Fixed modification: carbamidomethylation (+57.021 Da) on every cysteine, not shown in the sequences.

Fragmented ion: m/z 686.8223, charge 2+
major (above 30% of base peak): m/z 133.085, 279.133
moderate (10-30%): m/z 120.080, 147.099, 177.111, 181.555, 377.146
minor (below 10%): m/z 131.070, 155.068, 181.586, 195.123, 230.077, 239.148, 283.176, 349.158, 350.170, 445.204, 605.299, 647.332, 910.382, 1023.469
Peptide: DGGFIYEAGLAPY
Chance of being right: 90%
Not ruled out: n/a
Mods: none
Theoretical neutral mass: 1371.6347 Da
Cleavages seen: 5 of 12
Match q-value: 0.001
Observed mass: 1371.630 Da
Matched peaks: 120.080 imm F | 230.077 b3 | 279.133 y2 | 350.170 y3 | 377.146 b4 | 910.382 b9 | 1023.469 b10

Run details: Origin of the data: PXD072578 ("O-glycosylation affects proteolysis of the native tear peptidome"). The material is from Homo sapiens. Recorded for this sample: material: tear fluid; extract: endogenous peptides (10 kDa filtrate). Proteolytic digestion was not part of the sample preparation. The mass spectrometer used was Orbitrap Eclipse, with HCD as the fragmentation method.